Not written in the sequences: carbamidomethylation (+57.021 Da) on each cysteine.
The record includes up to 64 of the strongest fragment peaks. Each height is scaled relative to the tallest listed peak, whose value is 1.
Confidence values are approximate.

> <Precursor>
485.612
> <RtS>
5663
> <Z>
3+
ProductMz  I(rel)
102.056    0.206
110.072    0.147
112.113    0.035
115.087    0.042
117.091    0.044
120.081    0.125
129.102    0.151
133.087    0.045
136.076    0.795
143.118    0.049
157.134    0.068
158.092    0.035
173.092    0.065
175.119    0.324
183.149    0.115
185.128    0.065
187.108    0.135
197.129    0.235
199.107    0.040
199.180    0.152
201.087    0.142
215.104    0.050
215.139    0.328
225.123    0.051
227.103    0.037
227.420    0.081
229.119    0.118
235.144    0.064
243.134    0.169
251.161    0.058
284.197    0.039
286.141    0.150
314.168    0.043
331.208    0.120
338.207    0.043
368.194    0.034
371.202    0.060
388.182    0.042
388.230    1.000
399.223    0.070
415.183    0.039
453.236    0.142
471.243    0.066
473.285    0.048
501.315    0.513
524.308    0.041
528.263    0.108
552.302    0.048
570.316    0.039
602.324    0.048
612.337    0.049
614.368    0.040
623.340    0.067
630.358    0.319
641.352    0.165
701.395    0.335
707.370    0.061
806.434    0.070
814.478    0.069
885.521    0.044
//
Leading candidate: EIIDVALAEIGGVR
ID confidence: 99%
Molecular formula: C64H111N17O21
Calculated mass: 1453.8140 Da
Intensity explained: 65%
Cleavages seen: 10 of 13
Protein: Peptidase, M16 (Pitrilysin) family (MXAN_3713, Q1D624)
Taxon: Myxococcus xanthus
Peak identities: 175.119 (y1), 331.208 (y3), 388.230 (y4), 501.315 (y5), 251.161 (y5²⁺), 630.358 (y6), 701.395 (y7), 814.478 (y8), 885.521 (y9), 243.134 (b2), 471.243 (b4), 570.316 (b5), 641.352 (b6), 158.092 (y1-NH3), 371.202 (y4-NH3), 225.123 (b2-H2O), 338.207 (b3-H2O), 453.236 (b4-H2O), 552.302 (b5-H2O), 623.340 (b6-H2O), 102.056 (a1), 215.139 (a2), 157.134 (internal AL-CO), 173.092 (internal AE-CO), 185.128 (internal AL), 187.108 (internal DV-CO), 201.087 (internal AE), 215.104 (internal DV), 229.119 (internal ID), 284.197 (internal VAL), 286.141 (internal DVA), 399.223 (internal IDVA)

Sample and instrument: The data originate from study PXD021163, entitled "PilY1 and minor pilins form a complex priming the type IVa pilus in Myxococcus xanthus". Biological source: Myxococcus xanthus DK 1622. Proteins were subjected to digestion with trypsin. Data acquired on Q Exactive.